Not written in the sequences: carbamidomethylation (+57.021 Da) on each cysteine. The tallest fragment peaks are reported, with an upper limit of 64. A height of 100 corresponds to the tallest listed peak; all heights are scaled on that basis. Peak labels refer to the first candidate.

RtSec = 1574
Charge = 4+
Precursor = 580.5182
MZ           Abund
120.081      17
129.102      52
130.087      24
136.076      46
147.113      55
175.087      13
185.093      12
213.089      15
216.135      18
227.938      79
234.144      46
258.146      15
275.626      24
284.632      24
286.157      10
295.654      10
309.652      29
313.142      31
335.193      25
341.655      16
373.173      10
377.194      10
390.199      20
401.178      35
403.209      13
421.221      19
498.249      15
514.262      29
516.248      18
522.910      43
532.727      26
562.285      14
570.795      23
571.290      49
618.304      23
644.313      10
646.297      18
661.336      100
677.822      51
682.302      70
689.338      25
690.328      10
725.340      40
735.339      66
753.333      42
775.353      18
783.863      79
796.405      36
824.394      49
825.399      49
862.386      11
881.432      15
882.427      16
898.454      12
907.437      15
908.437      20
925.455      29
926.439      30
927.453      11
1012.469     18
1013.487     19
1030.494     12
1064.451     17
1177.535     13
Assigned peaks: y1-H2O = 129.102, y1-NH3 = 130.087, Imm-Y = 136.076, y1 = 147.113, y2-H2O = 258.146, b4-H2O(2+) = 275.626, b4(2+) = 284.632, b5(2+) = 313.142, b6(2+) = 341.655, y3-NH3 = 373.173, y3 = 390.199, b3-H2O = 403.209, b3 = 421.221, y12(3+) = 522.910, b6-CH4SO = 618.304, y10(2+) = 677.822, b6 = 682.302, b7-CH4SO = 689.338, a7 = 725.340, y11(2+) = 735.339, b7 = 753.333, y12-NH3(2+) = 775.353, y12(2+) = 783.863
Leading candidate: RYTM[Oxidation]GGAPDYDRSQW[Oxidation]LNEK [65%] / anything else [35%]
Neutral mass: 2318.044 Da

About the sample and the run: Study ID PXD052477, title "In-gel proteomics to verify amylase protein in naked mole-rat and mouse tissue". Species in the dataset: Mus musculus and Heterocephalus glaber. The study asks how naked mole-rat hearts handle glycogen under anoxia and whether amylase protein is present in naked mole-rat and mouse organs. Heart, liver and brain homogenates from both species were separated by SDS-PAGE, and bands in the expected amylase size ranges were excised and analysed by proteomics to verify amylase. Sample conditions: extract: in-gel tryptic digest. Proteolysis: trypsin. MS/MS on Orbitrap Exploris 480, fragmentation by HCD.